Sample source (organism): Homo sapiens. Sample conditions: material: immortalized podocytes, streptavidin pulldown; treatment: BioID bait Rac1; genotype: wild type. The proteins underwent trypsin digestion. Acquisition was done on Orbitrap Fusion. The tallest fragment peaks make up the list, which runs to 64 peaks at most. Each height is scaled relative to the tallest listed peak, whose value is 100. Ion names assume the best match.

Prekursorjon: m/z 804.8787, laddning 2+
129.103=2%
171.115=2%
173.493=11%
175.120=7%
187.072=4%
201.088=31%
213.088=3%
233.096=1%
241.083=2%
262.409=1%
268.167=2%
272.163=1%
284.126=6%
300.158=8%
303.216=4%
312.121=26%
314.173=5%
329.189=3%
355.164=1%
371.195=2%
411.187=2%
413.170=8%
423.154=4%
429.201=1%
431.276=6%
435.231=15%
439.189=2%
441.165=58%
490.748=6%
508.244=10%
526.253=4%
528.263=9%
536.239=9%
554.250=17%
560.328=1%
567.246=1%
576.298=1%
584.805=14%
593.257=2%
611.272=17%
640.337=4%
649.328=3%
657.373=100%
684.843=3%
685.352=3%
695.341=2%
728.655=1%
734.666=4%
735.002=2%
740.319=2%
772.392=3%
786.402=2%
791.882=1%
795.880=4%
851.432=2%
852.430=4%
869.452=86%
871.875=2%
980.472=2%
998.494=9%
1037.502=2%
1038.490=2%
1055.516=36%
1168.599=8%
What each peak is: 175.120 is y1 +R; 303.216 is y2 +K; 431.276 is y3 +Q; 657.373 is y5 +PE; 869.452 is y7 +PD; 435.231 is y7^2; 998.494 is y8 +E; 1055.516 is y9 +G; 528.263 is y9^2; 1168.599 is y10 +L; 584.805 is y10^2; 649.328 is y11^2 +E; 684.843 is y12^2 +A; 241.083 is b2 +(-17.03)-QE; 312.121 is b3 +A; 441.165 is b4 +E; 554.250 is b5 +L; 611.272 is b6 +G; 740.319 is b7 +E; 852.430 is y7-NH3; 490.748 is y8-H2O^2; 1037.502 is y9-H2O; 1038.490 is y9-NH3; 576.298 is y10-NH3^2; 423.154 is b4-H2O; 536.239 is b5-H2O; 593.257 is b6-H2O; 213.088 is a2; 284.126 is a3; 413.170 is a4; 526.253 is a5; 795.880 is parent-H2O^2; 171.115 is internal-LG; 187.072 is internal-GE; 201.088 is internal-EA; 300.158 is internal-ELG; 314.173 is internal-AEL; 355.164 is internal-PEQ; 371.195 is internal-AELG; 429.201 is internal-ELGE; 439.189 is internal-EPDP; 567.246 is internal-PDPEQ; 695.341 is internal-PDPEQK
Interpretation: (-17.03)-QEAELGEPDPEQKR, confident
Modified residues: cyclisation to pyroglutamate on the N-terminus
Error: +0.1 ppm
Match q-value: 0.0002
Source protein: Myosin phosphatase Rho-interacting protein (MPRIP, Q6WCQ1)
Position in protein: 515-528
Precursor neutral mass: 1607.743 Da
Order not shown by the fragments: Q1-E2, P8-D9, P10-E11